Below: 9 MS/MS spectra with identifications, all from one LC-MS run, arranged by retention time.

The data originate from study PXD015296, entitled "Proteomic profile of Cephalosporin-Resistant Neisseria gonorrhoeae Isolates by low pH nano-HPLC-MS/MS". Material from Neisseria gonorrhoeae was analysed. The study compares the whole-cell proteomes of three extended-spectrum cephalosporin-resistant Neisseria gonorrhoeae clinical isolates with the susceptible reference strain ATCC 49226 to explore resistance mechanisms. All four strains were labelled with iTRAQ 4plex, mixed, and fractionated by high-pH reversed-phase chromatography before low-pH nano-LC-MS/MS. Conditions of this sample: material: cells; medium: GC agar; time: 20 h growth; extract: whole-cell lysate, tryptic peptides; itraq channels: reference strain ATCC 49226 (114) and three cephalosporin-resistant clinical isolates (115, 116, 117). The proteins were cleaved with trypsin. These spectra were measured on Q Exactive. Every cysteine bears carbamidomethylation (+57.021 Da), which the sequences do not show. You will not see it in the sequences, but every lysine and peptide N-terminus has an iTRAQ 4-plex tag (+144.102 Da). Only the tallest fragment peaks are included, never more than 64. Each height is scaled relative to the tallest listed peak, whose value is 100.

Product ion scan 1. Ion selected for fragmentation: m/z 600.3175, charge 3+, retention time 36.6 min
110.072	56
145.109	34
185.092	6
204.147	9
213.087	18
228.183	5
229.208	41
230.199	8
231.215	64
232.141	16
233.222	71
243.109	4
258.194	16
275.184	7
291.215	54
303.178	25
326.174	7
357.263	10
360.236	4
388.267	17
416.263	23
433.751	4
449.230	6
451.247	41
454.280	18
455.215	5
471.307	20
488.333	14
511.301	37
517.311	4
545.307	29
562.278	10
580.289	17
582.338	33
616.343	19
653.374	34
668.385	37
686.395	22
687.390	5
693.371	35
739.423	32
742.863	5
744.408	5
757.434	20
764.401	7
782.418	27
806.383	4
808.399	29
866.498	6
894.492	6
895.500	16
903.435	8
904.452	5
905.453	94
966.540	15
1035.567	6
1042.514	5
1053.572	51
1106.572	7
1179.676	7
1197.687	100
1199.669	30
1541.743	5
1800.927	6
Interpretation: IVNQSAHPDLECK
Est. probability: 99%
Other candidates: none in contention
Theoretical neutral mass: 1797.9287 Da
Backbone bonds with an ion: 11 of 12
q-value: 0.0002
Precursor neutral mass: 1797.931 Da
Residues whose order the peaks leave open: Q4-S5
Annotation:
110.072	56	imm. H
145.109	34	whole tag
185.092	6	PD-28 internal
204.147	9	unassigned
213.087	18	PD internal
228.183	5	unassigned
229.208	41	unassigned
230.199	8	a1
231.215	64	unassigned
232.141	16	unassigned
233.222	71	unassigned
243.109	4	NQ internal
258.194	16	b1
275.184	7	unassigned
291.215	54	y1
303.178	25	unassigned
326.174	7	PDL internal
357.263	10	b2
360.236	4	unassigned
388.267	17	unassigned
416.263	23	unassigned
433.751	4	unassigned
449.230	6	unassigned
451.247	41	y2
454.280	18	b3-17
455.215	5	PDLE internal
471.307	20	b3
488.333	14	unassigned
511.301	37	unassigned
517.311	4	unassigned
545.307	29	unassigned
562.278	10	y3-18
580.289	17	y3
582.338	33	b4-17
616.343	19	unassigned
653.374	34	unassigned
668.385	37	b5-18
686.395	22	b5
687.390	5	unassigned
693.371	35	y4
739.423	32	b6-18
742.863	5	unassigned
744.408	5	unassigned
757.434	20	b6
764.401	7	unassigned
782.418	27	unassigned
806.383	4	unassigned
808.399	29	y5
866.498	6	a7
894.492	6	b7
895.500	16	unassigned
903.435	8	unassigned
904.452	5	unassigned
905.453	94	y6
966.540	15	unassigned
1035.567	6	unassigned
1042.514	5	y7
1053.572	51	unassigned
1106.572	7	b9
1179.676	7	unassigned
1197.687	100	unassigned
1199.669	30	unassigned
1541.743	5	y12
1800.927	6	unassigned
Looks chimeric with: SALEAAGYK, charge 2, m/z 599.34; its peaks: 303.178 is b2 | 416.263 is b3 | 511.301 is y3 | 545.307 is b4 | 616.343 is b5 | 653.374 is y5 | 782.418 is y6 | 895.500 is y7 | 966.540 is y8

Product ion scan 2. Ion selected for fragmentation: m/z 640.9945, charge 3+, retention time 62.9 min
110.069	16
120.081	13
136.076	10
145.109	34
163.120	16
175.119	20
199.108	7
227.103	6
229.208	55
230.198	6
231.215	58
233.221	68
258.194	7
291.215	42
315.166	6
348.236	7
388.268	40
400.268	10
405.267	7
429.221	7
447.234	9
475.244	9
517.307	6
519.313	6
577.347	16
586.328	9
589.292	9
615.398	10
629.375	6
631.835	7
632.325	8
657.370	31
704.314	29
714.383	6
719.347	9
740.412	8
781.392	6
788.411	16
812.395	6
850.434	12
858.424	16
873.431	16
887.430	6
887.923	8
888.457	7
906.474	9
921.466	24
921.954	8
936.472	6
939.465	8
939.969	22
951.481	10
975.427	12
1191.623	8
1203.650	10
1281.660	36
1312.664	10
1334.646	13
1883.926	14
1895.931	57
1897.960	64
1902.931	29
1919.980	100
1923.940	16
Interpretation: TNSPIMVDGEDVMPK
Est. probability: 90%
Other candidates: none in contention
Theoretical neutral mass: 1919.9576 Da
Backbone bonds with an ion: 7 of 14
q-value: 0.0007
Source protein: Glucose-6-phosphate isomerase 1 (pgi1, Q5F8P8)
Precursor neutral mass: 1919.962 Da
Residues whose order the peaks leave open: T1-N2, P4-I5, V7-V12
Annotation:
110.069	16	unassigned
120.081	13	unassigned
136.076	10	unassigned
145.109	34	whole tag
163.120	16	unassigned
175.119	20	unassigned
199.108	7	unassigned
227.103	6	unassigned
229.208	55	unassigned
230.198	6	unassigned
231.215	58	unassigned
233.221	68	unassigned
258.194	7	unassigned
291.215	42	y1
315.166	6	unassigned
348.236	7	unassigned
388.268	40	y2
400.268	10	unassigned
405.267	7	unassigned
429.221	7	b3-18
447.234	9	b3
475.244	9	unassigned
517.307	6	unassigned
519.313	6	y3
577.347	16	unassigned
586.328	9	unassigned
589.292	9	unassigned
615.398	10	unassigned
629.375	6	a5
631.835	7	unassigned
632.325	8	unassigned
657.370	31	b5
704.314	29	unassigned
714.383	6	unassigned
719.347	9	unassigned
740.412	8	unassigned
781.392	6	y13^2
788.411	16	b6
812.395	6	unassigned
850.434	12	unassigned
858.424	16	unassigned
873.431	16	unassigned
887.430	6	unassigned
887.923	8	unassigned
888.457	7	unassigned
906.474	9	unassigned
921.466	24	unassigned
921.954	8	unassigned
936.472	6	unassigned
939.465	8	unassigned
939.969	22	unassigned
951.481	10	unassigned
975.427	12	unassigned
1191.623	8	unassigned
1203.650	10	unassigned
1281.660	36	unassigned
1312.664	10	unassigned
1334.646	13	unassigned
1883.926	14	unassigned
1895.931	57	unassigned
1897.960	64	unassigned
1902.931	29	unassigned
1919.980	100	unassigned
1923.940	16	unassigned

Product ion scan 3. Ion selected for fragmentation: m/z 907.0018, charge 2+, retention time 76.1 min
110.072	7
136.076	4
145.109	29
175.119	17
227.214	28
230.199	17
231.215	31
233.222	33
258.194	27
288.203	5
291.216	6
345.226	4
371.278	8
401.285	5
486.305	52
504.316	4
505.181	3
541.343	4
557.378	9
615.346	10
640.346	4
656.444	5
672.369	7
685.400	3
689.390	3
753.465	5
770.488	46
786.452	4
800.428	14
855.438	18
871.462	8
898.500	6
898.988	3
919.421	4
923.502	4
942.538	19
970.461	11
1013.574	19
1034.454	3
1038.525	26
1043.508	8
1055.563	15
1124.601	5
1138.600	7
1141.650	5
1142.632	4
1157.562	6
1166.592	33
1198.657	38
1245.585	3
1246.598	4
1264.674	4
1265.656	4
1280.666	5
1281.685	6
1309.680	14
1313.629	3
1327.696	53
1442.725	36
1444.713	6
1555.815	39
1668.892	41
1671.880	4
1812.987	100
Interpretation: LLDEGQAGDNVGVLLR
Est. probability: 99%
Other candidates: none in contention
Theoretical neutral mass: 1811.9863 Da
Backbone bonds with an ion: 13 of 15
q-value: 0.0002
Precursor neutral mass: 1811.989 Da
Residues whose order the peaks leave open: G8-D9, G12-V13
Annotation:
110.072	7	unassigned
136.076	4	unassigned
145.109	29	whole tag
175.119	17	y1
227.214	28	unassigned
230.199	17	a1
231.215	31	unassigned
233.222	33	unassigned
258.194	27	b1
288.203	5	y2
291.216	6	unassigned
345.226	4	unassigned
371.278	8	b2
401.285	5	y3
486.305	52	b3
504.316	4	unassigned
505.181	3	unassigned
541.343	4	unassigned
557.378	9	y5
615.346	10	b4
640.346	4	unassigned
656.444	5	y6
672.369	7	b5
685.400	3	unassigned
689.390	3	unassigned
753.465	5	y7-17
770.488	46	y7
786.452	4	unassigned
800.428	14	b6
855.438	18	unassigned
871.462	8	b7
898.500	6	unassigned
898.988	3	unassigned
919.421	4	unassigned
923.502	4	unassigned
942.538	19	y9
970.461	11	unassigned
1013.574	19	y10
1034.454	3	unassigned
1038.525	26	unassigned
1043.508	8	b9
1055.563	15	unassigned
1124.601	5	y11-17
1138.600	7	unassigned
1141.650	5	unassigned
1142.632	4	unassigned
1157.562	6	b10
1166.592	33	unassigned
1198.657	38	y12
1245.585	3	unassigned
1246.598	4	unassigned
1264.674	4	unassigned
1265.656	4	unassigned
1280.666	5	unassigned
1281.685	6	unassigned
1309.680	14	y13-18
1313.629	3	unassigned
1327.696	53	y13
1442.725	36	y14
1444.713	6	unassigned
1555.815	39	y15
1668.892	41	unassigned
1671.880	4	unassigned
1812.987	100	precursor

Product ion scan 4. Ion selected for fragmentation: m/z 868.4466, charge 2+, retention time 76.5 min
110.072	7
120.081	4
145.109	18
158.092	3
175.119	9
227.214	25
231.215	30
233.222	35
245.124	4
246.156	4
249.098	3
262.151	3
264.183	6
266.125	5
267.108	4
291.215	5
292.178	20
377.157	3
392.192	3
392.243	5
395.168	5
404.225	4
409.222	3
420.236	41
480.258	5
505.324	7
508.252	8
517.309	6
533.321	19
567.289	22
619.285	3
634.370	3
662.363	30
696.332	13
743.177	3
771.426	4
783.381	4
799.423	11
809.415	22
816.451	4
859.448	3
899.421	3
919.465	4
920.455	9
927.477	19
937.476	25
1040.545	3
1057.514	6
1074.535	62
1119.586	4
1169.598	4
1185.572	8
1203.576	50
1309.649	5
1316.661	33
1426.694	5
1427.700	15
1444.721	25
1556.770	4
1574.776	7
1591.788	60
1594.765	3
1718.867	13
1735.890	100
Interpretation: FQIEHQIESAFSR
Est. probability: 99%
Other candidates: none in contention
Theoretical neutral mass: 1734.8811 Da
Backbone bonds with an ion: 12 of 12
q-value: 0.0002
Precursor neutral mass: 1734.879 Da
Residues whose order the peaks leave open: none
Annotation:
110.072	7	imm. H
120.081	4	imm. F
145.109	18	whole tag
158.092	3	y1-17
175.119	9	y1
227.214	25	unassigned
231.215	30	unassigned
233.222	35	unassigned
245.124	4	y2-17
246.156	4	unassigned
249.098	3	EH-18 internal
262.151	3	y2
264.183	6	a1
266.125	5	HQ internal
267.108	4	EH internal
291.215	5	unassigned
292.178	20	b1
377.157	3	EHQ-18 internal
392.192	3	y3-17
392.243	5	a2
395.168	5	EHQ internal
404.225	4	unassigned
409.222	3	y3
420.236	41	b2
480.258	5	y4
505.324	7	a3
508.252	8	QIEH internal
517.309	6	unassigned
533.321	19	b3
567.289	22	y5
619.285	3	unassigned
634.370	3	a4
662.363	30	b4
696.332	13	y6
743.177	3	unassigned
771.426	4	a5
783.381	4	unassigned
799.423	11	b5
809.415	22	y7
816.451	4	unassigned
859.448	3	precursor-18^2
899.421	3	unassigned
919.465	4	y8-18
920.455	9	y8-17
927.477	19	b6
937.476	25	y8
1040.545	3	unassigned
1057.514	6	y9-17
1074.535	62	y9
1119.586	4	unassigned
1169.598	4	b8
1185.572	8	y10-18
1203.576	50	y10
1309.649	5	unassigned
1316.661	33	y11
1426.694	5	unassigned
1427.700	15	y12-17
1444.721	25	y12
1556.770	4	unassigned
1574.776	7	unassigned
1591.788	60	unassigned
1594.765	3	unassigned
1718.867	13	unassigned
1735.890	100	precursor

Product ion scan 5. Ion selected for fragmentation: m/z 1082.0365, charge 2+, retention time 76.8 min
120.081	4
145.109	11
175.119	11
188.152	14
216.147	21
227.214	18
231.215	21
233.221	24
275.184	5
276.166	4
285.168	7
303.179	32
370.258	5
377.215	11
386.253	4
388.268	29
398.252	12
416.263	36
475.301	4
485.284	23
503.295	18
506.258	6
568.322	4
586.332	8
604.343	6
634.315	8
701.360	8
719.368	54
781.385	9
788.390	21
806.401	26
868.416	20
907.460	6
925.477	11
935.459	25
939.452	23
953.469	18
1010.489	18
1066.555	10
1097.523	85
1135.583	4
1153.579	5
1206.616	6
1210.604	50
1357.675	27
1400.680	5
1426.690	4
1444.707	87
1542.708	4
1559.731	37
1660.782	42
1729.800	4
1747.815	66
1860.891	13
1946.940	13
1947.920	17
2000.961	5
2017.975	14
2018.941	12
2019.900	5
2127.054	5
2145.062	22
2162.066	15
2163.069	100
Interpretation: ASLSTDSFISAASFQETTR
Est. probability: 99%
Other candidates: none in contention
Theoretical neutral mass: 2162.0613 Da
Backbone bonds with an ion: 18 of 18
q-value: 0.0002
Source protein: DNA-directed RNA polymerase subunit beta' (rpoC, Q5F5R6)
Precursor neutral mass: 2162.058 Da
Residues whose order the peaks leave open: none
Annotation:
120.081	4	imm. F
145.109	11	whole tag
175.119	11	y1
188.152	14	a1
216.147	21	b1
227.214	18	unassigned
231.215	21	unassigned
233.221	24	unassigned
275.184	5	a2
276.166	4	y2
285.168	7	b2-18
303.179	32	b2
370.258	5	unassigned
377.215	11	y3
386.253	4	unassigned
388.268	29	a3
398.252	12	b3-18
416.263	36	b3
475.301	4	a4
485.284	23	b4-18
503.295	18	b4
506.258	6	y4
568.322	4	unassigned
586.332	8	b5-18
604.343	6	b5
634.315	8	y5
701.360	8	b6-18
719.368	54	b6
781.385	9	y6
788.390	21	b7-18
806.401	26	b7
868.416	20	y7
907.460	6	unassigned
925.477	11	a8
935.459	25	b8-18
939.452	23	y8
953.469	18	b8
1010.489	18	y9
1066.555	10	b9
1097.523	85	y10
1135.583	4	b10-18
1153.579	5	b10
1206.616	6	b11-18
1210.604	50	y11
1357.675	27	y12
1400.680	5	unassigned
1426.690	4	y13-18
1444.707	87	y13
1542.708	4	y14-17
1559.731	37	y14
1660.782	42	y15
1729.800	4	y16-18
1747.815	66	y16
1860.891	13	y17
1946.940	13	unassigned
1947.920	17	y18
2000.961	5	unassigned
2017.975	14	unassigned
2018.941	12	unassigned
2019.900	5	unassigned
2127.054	5	unassigned
2145.062	22	unassigned
2162.066	15	unassigned
2163.069	100	precursor

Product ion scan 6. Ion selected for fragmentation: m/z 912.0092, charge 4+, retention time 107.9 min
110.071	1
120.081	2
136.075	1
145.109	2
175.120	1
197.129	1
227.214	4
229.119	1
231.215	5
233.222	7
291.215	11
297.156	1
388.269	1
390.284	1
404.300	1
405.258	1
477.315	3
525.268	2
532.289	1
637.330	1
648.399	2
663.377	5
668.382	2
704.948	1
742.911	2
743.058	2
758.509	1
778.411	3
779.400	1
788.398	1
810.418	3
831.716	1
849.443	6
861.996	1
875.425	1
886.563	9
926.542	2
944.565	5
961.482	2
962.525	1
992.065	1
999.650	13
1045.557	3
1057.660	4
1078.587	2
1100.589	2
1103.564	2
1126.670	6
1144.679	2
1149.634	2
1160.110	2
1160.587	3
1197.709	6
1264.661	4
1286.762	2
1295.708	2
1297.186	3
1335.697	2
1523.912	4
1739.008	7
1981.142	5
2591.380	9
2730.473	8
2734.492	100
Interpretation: LKVEQIPAQLDSQIELTEVLM[Oxidation]IADGESVK
Est. probability: 99%
Other candidates: none in contention
Theoretical neutral mass: 3643.9960 Da
Backbone bonds with an ion: 16 of 28
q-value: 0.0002
Source protein: Large ribosomal subunit protein bL21 (rplU, Q5F686)
Precursor neutral mass: 3644.008 Da
Residues whose order the peaks leave open: L1-E4, P7-Q9, S12-Q13, L16-M21, G25-E26
Annotation:
110.071	1	unassigned
120.081	2	unassigned
136.075	1	unassigned
145.109	2	whole tag
175.120	1	unassigned
197.129	1	unassigned
227.214	4	unassigned
229.119	1	unassigned
231.215	5	unassigned
233.222	7	unassigned
291.215	11	y1
297.156	1	PAQ internal
388.269	1	unassigned
390.284	1	y2
404.300	1	unassigned
405.258	1	unassigned
477.315	3	y3
525.268	2	PAQLD internal
532.289	1	unassigned
637.330	1	unassigned
648.399	2	b9^2
663.377	5	y5
668.382	2	unassigned
704.948	1	b10^2
742.911	2	unassigned
743.058	2	unassigned
758.509	1	b4
778.411	3	y6
779.400	1	unassigned
788.398	1	unassigned
810.418	3	unassigned
831.716	1	unassigned
849.443	6	y7
861.996	1	unassigned
875.425	1	unassigned
886.563	9	b5
926.542	2	b14^2
944.565	5	unassigned
961.482	2	unassigned
962.525	1	y8
992.065	1	unassigned
999.650	13	b6
1045.557	3	unassigned
1057.660	4	unassigned
1078.587	2	unassigned
1100.589	2	unassigned
1103.564	2	unassigned
1126.670	6	unassigned
1144.679	2	unassigned
1149.634	2	unassigned
1160.110	2	unassigned
1160.587	3	unassigned
1197.709	6	unassigned
1264.661	4	unassigned
1286.762	2	unassigned
1295.708	2	unassigned
1297.186	3	unassigned
1335.697	2	unassigned
1523.912	4	b11
1739.008	7	b13
1981.142	5	b15
2591.380	9	unassigned
2730.473	8	unassigned
2734.492	100	unassigned

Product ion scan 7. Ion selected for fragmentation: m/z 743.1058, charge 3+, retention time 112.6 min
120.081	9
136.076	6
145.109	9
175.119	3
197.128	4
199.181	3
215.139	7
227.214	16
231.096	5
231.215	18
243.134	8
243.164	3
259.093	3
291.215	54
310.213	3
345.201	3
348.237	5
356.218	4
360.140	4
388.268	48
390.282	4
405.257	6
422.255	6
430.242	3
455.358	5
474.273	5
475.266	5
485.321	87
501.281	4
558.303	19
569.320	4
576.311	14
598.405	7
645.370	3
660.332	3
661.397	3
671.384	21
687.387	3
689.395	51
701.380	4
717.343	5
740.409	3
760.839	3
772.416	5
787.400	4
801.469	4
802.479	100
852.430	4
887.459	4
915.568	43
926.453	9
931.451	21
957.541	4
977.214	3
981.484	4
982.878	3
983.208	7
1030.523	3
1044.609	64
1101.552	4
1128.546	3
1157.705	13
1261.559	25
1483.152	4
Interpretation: TTQTLLIELLTEELPPK
Est. probability: 99%
Other candidates: none in contention
Theoretical neutral mass: 2226.2966 Da
Backbone bonds with an ion: 11 of 16
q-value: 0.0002
Source protein: Glycine--tRNA ligase beta subunit (glyS, Q5F4Y7)
Precursor neutral mass: 2226.296 Da
Residues whose order the peaks leave open: T1-Q3, T11-E13
Annotation:
120.081	9	unassigned
136.076	6	unassigned
145.109	9	whole tag
175.119	3	unassigned
197.128	4	TL-18 internal
199.181	3	unassigned
215.139	7	TL internal
227.214	16	unassigned
231.096	5	TE internal
231.215	18	unassigned
243.134	8	IE internal
243.164	3	y3^2
259.093	3	EE internal
291.215	54	y1
310.213	3	unassigned
345.201	3	unassigned
348.237	5	unassigned
356.218	4	LIE internal
360.140	4	TEE internal
388.268	48	y2
390.282	4	unassigned
405.257	6	unassigned
422.255	6	unassigned
430.242	3	unassigned
455.358	5	unassigned
474.273	5	unassigned
475.266	5	b3
485.321	87	y3
501.281	4	unassigned
558.303	19	b4-18
569.320	4	unassigned
576.311	14	b4
598.405	7	y4
645.370	3	unassigned
660.332	3	unassigned
661.397	3	a5
671.384	21	b5-18
687.387	3	unassigned
689.395	51	b5
701.380	4	unassigned
717.343	5	unassigned
740.409	3	unassigned
760.839	3	unassigned
772.416	5	unassigned
787.400	4	unassigned
801.469	4	unassigned
802.479	100	b6
852.430	4	unassigned
887.459	4	unassigned
915.568	43	b7
926.453	9	unassigned
931.451	21	unassigned
957.541	4	y7
977.214	3	unassigned
981.484	4	unassigned
982.878	3	unassigned
983.208	7	unassigned
1030.523	3	unassigned
1044.609	64	b8
1101.552	4	unassigned
1128.546	3	unassigned
1157.705	13	unassigned
1261.559	25	unassigned
1483.152	4	unassigned

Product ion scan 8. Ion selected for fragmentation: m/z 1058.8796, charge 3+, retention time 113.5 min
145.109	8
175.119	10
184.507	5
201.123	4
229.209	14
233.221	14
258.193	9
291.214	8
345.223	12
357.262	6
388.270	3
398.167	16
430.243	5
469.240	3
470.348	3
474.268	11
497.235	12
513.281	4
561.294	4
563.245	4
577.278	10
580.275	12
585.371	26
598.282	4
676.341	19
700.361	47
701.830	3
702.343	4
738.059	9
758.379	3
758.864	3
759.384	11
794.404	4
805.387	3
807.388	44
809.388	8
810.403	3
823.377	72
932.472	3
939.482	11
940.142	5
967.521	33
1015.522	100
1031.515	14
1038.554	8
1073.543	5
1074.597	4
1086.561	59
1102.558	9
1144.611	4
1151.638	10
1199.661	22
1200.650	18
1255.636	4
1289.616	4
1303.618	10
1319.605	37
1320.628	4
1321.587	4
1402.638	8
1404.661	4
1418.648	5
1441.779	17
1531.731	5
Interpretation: GVEM[Oxidation]VM[Oxidation]PGENVTITVELIAPIAMEEGLR
Est. probability: 90%
Other candidates: none in contention
Theoretical neutral mass: 3173.6144 Da
Backbone bonds with an ion: 13 of 27
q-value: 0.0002
Precursor neutral mass: 3173.617 Da
Residues whose order the peaks leave open: G1-E3, P7-V11, T12-V15, E16-L17, P20-I21, A22-E24, G26-L27
Annotation:
145.109	8	whole tag
175.119	10	y1
184.507	5	unassigned
201.123	4	VT internal
229.209	14	unassigned
233.221	14	unassigned
258.193	9	unassigned
291.214	8	unassigned
345.223	12	y3
357.262	6	unassigned
388.270	3	unassigned
398.167	16	PGEN internal
430.243	5	b3
469.240	3	unassigned
470.348	3	unassigned
474.268	11	y4
497.235	12	PGENV internal
513.281	4	b4-64
561.294	4	unassigned
563.245	4	unassigned
577.278	10	b4
580.275	12	unassigned
585.371	26	unassigned
598.282	4	PGENVT internal
676.341	19	b5
700.361	47	unassigned
701.830	3	unassigned
702.343	4	unassigned
738.059	9	unassigned
758.379	3	unassigned
758.864	3	unassigned
759.384	11	b6-64
794.404	4	unassigned
805.387	3	y7
807.388	44	unassigned
809.388	8	unassigned
810.403	3	unassigned
823.377	72	b6
932.472	3	unassigned
939.482	11	unassigned
940.142	5	unassigned
967.521	33	unassigned
1015.522	100	y9
1031.515	14	unassigned
1038.554	8	unassigned
1073.543	5	unassigned
1074.597	4	unassigned
1086.561	59	y10
1102.558	9	unassigned
1144.611	4	unassigned
1151.638	10	unassigned
1199.661	22	y11
1200.650	18	unassigned
1255.636	4	unassigned
1289.616	4	unassigned
1303.618	10	unassigned
1319.605	37	b11
1320.628	4	unassigned
1321.587	4	unassigned
1402.638	8	b12-18
1404.661	4	unassigned
1418.648	5	unassigned
1441.779	17	y13
1531.731	5	unassigned

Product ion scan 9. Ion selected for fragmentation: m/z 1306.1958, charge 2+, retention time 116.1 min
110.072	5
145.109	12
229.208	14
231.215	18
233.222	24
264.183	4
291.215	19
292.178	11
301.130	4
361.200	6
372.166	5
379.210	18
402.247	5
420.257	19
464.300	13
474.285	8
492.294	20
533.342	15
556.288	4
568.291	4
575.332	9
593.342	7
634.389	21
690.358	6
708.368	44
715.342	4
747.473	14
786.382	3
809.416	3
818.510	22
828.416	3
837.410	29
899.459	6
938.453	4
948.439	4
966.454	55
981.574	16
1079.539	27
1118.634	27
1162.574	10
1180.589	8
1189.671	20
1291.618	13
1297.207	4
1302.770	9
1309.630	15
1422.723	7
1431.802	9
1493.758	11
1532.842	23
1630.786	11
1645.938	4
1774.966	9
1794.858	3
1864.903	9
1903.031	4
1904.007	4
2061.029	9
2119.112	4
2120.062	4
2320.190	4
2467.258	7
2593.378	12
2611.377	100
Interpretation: FSITDEEITELAHYALTIEK
Est. probability: 99%
Other candidates: none in contention
Theoretical neutral mass: 2610.3672 Da
Backbone bonds with an ion: 19 of 19
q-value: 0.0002
Precursor neutral mass: 2610.377 Da
Residues whose order the peaks leave open: none
Annotation:
110.072	5	imm. H
145.109	12	whole tag
229.208	14	unassigned
231.215	18	unassigned
233.222	24	unassigned
264.183	4	a1
291.215	19	y1
292.178	11	b1
301.130	4	HY internal
361.200	6	b2-18
372.166	5	AHY internal
379.210	18	b2
402.247	5	y2-18
420.257	19	y2
464.300	13	a3
474.285	8	b3-18
492.294	20	b3
533.342	15	y3
556.288	4	unassigned
568.291	4	unassigned
575.332	9	b4-18
593.342	7	b4
634.389	21	y4
690.358	6	b5-18
708.368	44	b5
715.342	4	unassigned
747.473	14	y5
786.382	3	unassigned
809.416	3	a6
818.510	22	y6
828.416	3	unassigned
837.410	29	b6
899.459	6	unassigned
938.453	4	a7
948.439	4	b7-18
966.454	55	b7
981.574	16	y7
1079.539	27	b8
1118.634	27	y8
1162.574	10	b9-18
1180.589	8	b9
1189.671	20	y9
1291.618	13	b10-18
1297.207	4	unassigned
1302.770	9	unassigned
1309.630	15	b10
1422.723	7	b11
1431.802	9	y11
1493.758	11	b12
1532.842	23	y12
1630.786	11	unassigned
1645.938	4	y13
1774.966	9	y14
1794.858	3	unassigned
1864.903	9	b15
1903.031	4	unassigned
1904.007	4	y15
2061.029	9	b17-18
2119.112	4	unassigned
2120.062	4	unassigned
2320.190	4	y19
2467.258	7	unassigned
2593.378	12	unassigned
2611.377	100	precursor